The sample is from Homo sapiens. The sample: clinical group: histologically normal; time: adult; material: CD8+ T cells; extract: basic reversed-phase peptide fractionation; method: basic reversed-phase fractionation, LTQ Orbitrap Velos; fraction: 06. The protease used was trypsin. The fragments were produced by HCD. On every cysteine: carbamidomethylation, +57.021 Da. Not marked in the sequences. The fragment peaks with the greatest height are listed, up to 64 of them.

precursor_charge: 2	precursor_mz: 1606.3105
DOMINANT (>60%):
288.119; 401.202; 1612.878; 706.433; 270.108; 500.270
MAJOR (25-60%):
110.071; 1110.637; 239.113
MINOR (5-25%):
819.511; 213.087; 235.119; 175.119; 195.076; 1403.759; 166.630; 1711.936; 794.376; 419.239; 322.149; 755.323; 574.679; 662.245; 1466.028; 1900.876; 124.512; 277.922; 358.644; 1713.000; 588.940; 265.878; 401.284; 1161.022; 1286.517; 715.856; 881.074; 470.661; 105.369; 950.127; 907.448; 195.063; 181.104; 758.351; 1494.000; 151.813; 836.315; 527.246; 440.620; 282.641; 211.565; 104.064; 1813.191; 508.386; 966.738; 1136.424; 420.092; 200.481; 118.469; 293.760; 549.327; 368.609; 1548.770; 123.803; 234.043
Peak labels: y(14) (1612.878) | y(6) (706.433) | imm. H (110.071) | y(10) (1110.637) | y(7) (819.511) | y(1) (175.119) | y(15) (1711.936) | int(ALPH) (419.239) | y(3) (401.284)
Hits: {"TTGIVM(+15.99)DSGDGVTHIVPIYEGYALPHAILR": "60%"}
Observed mass: 3210.606 Da